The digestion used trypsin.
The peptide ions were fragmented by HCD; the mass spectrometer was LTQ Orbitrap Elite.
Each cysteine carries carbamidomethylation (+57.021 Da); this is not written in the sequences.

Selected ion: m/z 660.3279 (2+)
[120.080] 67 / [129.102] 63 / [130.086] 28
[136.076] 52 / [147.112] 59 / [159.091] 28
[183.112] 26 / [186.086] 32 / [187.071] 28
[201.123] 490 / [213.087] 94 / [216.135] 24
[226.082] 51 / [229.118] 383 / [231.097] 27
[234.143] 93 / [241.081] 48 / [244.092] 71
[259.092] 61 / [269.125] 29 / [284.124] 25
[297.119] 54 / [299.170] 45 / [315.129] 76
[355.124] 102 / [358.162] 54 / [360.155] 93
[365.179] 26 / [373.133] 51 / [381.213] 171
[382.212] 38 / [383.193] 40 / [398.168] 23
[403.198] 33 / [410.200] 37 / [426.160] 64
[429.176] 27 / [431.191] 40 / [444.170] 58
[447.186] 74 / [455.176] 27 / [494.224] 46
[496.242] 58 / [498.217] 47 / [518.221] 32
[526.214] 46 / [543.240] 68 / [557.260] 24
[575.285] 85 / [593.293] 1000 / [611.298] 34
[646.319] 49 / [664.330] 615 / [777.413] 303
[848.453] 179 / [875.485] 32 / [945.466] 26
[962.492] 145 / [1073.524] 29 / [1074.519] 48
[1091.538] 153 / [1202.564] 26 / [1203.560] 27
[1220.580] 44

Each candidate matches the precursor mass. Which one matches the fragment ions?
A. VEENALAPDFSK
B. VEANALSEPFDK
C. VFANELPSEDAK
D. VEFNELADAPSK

It's A: VEENALAPDFSK.

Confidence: secure, 99%
Identified fragments: 147.112 -> y1, 234.143 -> y2, 381.213 -> y3, 496.242 -> y4, 593.293 -> y5, 664.330 -> y6, 777.413 -> y7, 848.453 -> y8, 962.492 -> y9, 1091.538 -> y10, 1220.580 -> y11, 229.118 -> b2, 358.162 -> b3, 543.240 -> b5, 129.102 -> y1-18, 130.086 -> y1-17, 216.135 -> y2-18, 575.285 -> y5-18, 646.319 -> y6-18, 945.466 -> y9-17, 1073.524 -> y10-18, 1074.519 -> y10-17, 1202.564 -> y11-18, 1203.560 -> y11-17, 455.176 -> b4-17, 526.214 -> b5-17, 201.123 -> a2, 186.086 -> int. NA, 213.087 -> int. PD, 226.082 -> int. EN-18, 231.097 -> int. EE-28, 241.081 -> int. EE-18, 244.092 -> int. EN, 259.092 -> int. EE, 284.124 -> int. APD, 297.119 -> int. ENA-18, 299.170 -> int. NAL, 315.129 -> int. ENA, 355.124 -> int. EEN-18, 360.155 -> int. PDF, 373.133 -> int. EEN, 431.191 -> int. APDF, 444.170 -> int. EENA, 447.186 -> int. PDFS, 120.080 -> Imm-F